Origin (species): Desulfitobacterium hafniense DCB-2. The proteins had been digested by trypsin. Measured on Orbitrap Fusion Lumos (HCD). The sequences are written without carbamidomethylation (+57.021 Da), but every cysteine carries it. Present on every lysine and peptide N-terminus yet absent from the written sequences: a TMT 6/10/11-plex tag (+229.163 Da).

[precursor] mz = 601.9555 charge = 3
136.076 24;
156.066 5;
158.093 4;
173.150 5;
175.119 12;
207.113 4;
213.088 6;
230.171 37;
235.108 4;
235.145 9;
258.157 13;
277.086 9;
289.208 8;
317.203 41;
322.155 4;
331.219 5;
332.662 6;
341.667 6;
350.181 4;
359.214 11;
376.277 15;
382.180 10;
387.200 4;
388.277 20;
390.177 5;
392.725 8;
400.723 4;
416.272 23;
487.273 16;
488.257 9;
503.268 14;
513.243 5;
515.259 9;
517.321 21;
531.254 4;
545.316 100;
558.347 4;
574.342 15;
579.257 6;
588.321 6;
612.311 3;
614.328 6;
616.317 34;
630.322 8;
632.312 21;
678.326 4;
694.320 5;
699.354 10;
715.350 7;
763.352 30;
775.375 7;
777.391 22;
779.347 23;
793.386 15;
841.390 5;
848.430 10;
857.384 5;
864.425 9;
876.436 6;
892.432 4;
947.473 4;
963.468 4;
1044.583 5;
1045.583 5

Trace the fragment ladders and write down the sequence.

Given a precursor m/z of 601.9555 and a charge of 3+, the neutral mass equals 1802.845 Da.

y series, read from the C-terminus, beginning at water plus a proton (19.018):
y1 175.119: +156.101 = R
y2 322.155: +147.036 = M(+15.99)
y4 579.257: +257.102 = perhaps A + W, or C(+57.02) + P, or E + Q (order unknown)
y5 678.326: +99.069 = V
y6 841.390: +163.064 = Y
Step from the last y ion to MH+: 962.46 = residues left unassigned

In the b series, reading runs from the N-terminus and begins at a proton (1.007):
b1 359.214: +358.207 = E with the terminal +229.16
b2 487.273: +128.059 = Q
b3 616.317: +129.044 = E
b4 779.347: +163.030 = M(+31.99)
b5 892.432: +113.085 = L/I
b6 963.468: +71.036 = A

Combined: EQEM(diox)LAYV[257.102 Da]M(ox)R. These steps give only the mass of each gap. Any L could be I.

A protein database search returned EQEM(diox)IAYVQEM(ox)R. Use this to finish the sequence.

257.102: QE, 257.101 by calculation
Its calculated mass is 1802.838 Da, and the precursor gives 1802.845.

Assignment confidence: 0.90
What each peak is: imm(Y) = 136.076, y1-NH3 = 158.093, y1 = 175.119, whole tag = 230.171, y2-CH4SO = 258.157, y2 = 322.155, a1 = 331.219, b1 = 359.214, y3-CH4SO = 387.200, b2 = 487.273, y4-CH4SO = 515.259, y4 = 579.257, a3 = 588.321, y5-CH4SO = 614.328, b3 = 616.317, y5 = 678.326, y6-CH4SO = 777.391, b4 = 779.347, y6 = 841.390, y7-CH4SO = 848.430, b5 = 892.432, b6 = 963.468